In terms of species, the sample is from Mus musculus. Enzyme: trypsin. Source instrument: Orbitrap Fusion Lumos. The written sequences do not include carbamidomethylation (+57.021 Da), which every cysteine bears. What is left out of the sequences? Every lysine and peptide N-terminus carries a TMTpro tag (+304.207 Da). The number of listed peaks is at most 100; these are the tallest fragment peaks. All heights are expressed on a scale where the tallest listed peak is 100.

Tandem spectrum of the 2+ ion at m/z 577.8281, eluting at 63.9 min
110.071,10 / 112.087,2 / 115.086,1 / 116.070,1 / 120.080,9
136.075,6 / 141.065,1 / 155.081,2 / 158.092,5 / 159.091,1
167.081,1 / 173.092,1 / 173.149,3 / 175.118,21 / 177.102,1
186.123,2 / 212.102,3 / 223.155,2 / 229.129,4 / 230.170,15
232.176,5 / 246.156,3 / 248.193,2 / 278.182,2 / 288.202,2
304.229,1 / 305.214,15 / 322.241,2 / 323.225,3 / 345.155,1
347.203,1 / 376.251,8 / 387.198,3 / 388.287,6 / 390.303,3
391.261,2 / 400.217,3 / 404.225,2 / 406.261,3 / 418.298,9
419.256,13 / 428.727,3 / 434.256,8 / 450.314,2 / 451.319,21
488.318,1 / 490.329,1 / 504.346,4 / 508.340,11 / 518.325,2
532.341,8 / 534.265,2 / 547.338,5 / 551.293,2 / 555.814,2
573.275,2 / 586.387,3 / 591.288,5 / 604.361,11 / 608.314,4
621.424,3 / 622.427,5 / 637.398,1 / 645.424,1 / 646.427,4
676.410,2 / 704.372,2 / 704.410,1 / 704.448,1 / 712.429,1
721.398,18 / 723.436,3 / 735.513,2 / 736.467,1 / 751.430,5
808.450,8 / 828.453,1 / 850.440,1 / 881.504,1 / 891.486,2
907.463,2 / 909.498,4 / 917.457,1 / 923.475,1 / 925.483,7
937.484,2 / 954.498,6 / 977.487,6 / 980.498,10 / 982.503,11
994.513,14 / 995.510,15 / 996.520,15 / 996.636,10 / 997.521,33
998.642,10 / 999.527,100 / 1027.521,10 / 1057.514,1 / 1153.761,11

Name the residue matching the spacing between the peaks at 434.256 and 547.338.
Observed difference: 113.082. Matching residue: leucine or isoleucine (L/I). Residue mass: 113.084.

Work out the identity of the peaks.
y1 at 175.118; y7 at 721.398; whole tag at 305.214; b3 at 604.361; imm. F at 120.080; b5 at 808.450; b1 at 434.256; y1-NH3 at 158.092; b2 at 547.338; b4 at 751.430; y6-NH3 at 591.288; y6 at 608.314; y2-NH3 at 229.129; b6 at 909.498; a1 at 406.261; y4-NH3 at 387.198; y2 at 246.156; a4 at 723.436; y7-NH3 at 704.372; imm. R-NH3 at 112.087; y4 at 404.225; b6-H2O at 891.486; y5 at 551.293; y5-NH3 at 534.265; y3 at 347.203; a6 at 881.504

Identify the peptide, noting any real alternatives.
ELGFGTAR (0.99)

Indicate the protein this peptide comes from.
Lysyl oxidase homolog 3 (Loxl3, Q9Z175), residues 348 to 355.

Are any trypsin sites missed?
No site was missed.

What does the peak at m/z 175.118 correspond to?
The identity of the m/z 175.118 peak is y1: the last residue (R), charge 1+.